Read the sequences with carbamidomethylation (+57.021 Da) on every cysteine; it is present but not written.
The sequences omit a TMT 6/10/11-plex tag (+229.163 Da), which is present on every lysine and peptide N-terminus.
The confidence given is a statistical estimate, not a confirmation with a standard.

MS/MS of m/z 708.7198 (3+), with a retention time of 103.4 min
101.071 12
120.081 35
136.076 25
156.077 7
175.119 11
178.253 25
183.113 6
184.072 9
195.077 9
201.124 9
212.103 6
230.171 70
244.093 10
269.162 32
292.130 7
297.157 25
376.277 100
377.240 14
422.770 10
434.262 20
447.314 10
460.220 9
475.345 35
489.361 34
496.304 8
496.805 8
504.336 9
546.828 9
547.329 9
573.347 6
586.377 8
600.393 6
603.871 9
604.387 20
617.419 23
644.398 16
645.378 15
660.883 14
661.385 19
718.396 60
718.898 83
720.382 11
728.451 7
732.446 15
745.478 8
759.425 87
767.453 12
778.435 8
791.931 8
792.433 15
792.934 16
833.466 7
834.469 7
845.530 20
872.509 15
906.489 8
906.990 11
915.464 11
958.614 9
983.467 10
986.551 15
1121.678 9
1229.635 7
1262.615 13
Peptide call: FGPLDLNAGDQYQ(deam)VK [confident]
PTMs: deamidation on Q13 | Calculated mass: 2123.1305 Da | Mass error: +3.3 ppm | Share of listed intensity explained: 42% | Protein's organism: Desulfitobacterium hafniense | Order taken from the database: P3-L4, A8-D10
Ions assigned:
  101.07 imm Q
  120.08 imm F
  136.08 imm Y
  230.17 tag ion
  244.09 internal AGD
  376.28 y1
  377.24 b1
  434.26 b2
  475.35 y2
  586.38 y3-H2O
  604.39 y3
  644.40 b4
  759.43 b5
  767.45 y4
  872.51 b6
  986.55 b7
  1229.64 b10

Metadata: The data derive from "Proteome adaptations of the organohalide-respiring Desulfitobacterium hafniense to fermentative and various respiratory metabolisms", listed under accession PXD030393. Organism of origin: Desulfitobacterium hafniense DCB-2. Sample conditions: strain: DCB-2; material: cells; extract: OFF-Gel peptide fraction; fraction: 01. Digested with trypsin. MS instrument: Orbitrap Fusion Lumos | fragmentation: HCD.